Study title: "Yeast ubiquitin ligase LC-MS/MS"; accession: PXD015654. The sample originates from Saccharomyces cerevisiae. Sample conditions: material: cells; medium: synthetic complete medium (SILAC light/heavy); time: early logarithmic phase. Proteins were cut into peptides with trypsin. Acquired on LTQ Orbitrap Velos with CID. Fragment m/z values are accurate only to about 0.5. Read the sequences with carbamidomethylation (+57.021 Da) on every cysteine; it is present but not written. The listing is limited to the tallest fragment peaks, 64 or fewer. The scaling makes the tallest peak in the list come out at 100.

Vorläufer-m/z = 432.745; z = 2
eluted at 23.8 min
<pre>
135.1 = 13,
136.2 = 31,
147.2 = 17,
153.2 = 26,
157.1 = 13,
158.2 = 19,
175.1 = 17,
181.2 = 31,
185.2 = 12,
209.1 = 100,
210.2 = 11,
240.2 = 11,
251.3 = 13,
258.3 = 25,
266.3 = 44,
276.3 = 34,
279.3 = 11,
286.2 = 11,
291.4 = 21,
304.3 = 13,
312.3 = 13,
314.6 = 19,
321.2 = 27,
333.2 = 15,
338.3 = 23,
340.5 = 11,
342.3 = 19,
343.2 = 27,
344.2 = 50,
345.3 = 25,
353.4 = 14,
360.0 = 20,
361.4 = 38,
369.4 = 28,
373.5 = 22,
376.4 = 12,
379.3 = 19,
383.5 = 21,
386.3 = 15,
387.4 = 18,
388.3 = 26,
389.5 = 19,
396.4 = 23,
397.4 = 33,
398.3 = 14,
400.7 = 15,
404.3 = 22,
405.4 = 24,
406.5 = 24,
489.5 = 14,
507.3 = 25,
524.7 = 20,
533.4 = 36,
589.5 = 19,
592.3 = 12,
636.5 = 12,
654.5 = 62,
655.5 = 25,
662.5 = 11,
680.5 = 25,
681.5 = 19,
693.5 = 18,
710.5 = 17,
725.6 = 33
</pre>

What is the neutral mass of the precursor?
Result 863.475 Da; calc: (m/z − 1.00728) × 2.

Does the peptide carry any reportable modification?
Negative.

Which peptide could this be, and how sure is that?
LAFKEEK (prob. 0.99)

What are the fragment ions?
147.2 y1+
276.3 y2+
405.4 y3+
533.4 y4+
680.5 y5+
185.2 b2+
589.5 b5+
388.3 y3-NH3+
157.1 a2+
304.3 a3+

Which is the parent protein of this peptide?
Tyrosine--tRNA ligase, cytoplasmic (TYS1, P36421), residues 310 to 316.

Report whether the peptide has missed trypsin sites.
Yes, 1: after K4.

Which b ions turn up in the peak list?
b2 and b5.

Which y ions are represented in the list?
y1, y2, y3, y4 and y5.